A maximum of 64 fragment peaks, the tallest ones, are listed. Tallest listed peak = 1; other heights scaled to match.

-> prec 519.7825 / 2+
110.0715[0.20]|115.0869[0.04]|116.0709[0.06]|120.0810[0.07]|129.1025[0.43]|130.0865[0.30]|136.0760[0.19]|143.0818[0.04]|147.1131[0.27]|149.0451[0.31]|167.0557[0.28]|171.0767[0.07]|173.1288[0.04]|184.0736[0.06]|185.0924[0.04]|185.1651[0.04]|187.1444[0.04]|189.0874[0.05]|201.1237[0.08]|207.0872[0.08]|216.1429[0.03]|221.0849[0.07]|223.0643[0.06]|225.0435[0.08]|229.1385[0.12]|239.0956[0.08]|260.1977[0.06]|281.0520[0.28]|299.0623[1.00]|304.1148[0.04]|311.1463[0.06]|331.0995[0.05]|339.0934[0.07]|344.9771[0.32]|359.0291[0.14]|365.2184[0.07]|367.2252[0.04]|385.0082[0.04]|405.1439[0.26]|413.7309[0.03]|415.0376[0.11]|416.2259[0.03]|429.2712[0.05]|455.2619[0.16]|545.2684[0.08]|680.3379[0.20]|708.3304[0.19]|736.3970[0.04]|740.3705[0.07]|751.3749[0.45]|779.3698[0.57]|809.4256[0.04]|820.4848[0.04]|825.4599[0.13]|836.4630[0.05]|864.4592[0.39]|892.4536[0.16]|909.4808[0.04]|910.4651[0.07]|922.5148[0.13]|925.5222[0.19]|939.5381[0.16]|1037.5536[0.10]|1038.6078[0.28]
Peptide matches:
1) STAREYALK, probable, 95%
Modified residues: none
Elemental formula: C45H75N13O15
Theoretical neutral mass: 1037.5506 Da
Precursor mass error: -0.1 ppm
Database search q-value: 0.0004
Organism: Homo sapiens
Observed mass: 1037.550 Da
Order not shown by the fragments: S1-T2, A3-R4
What each peak is:
| m/z | ion |
|---|---|
| 129.1025 | y1-H2O |
| 130.0865 | y1-NH3 |
| 136.0760 | imm(Y) |
| 147.1131 | y1 |
| 171.0767 | b2-H2O |
| 189.0874 | b2 |
| 260.1977 | y2 |
| 416.2259 | b4 |
| 545.2684 | b5 |
| 680.3379 | a6 |
| 708.3304 | b6 |
| 751.3749 | a7 |
| 779.3698 | b7 |
| 864.4592 | a8 |
| 892.4536 | b8 |

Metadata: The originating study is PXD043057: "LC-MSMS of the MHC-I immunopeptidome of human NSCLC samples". Sample species: Homo sapiens. The sample: material: lung tumor tissue; clinical group: non-small cell lung carcinoma; extract: MHC class I immunoprecipitation (W6/32), eluted peptides. Protease treatment was omitted before the peptides were measured. What were the spectra measured on? orbitrap.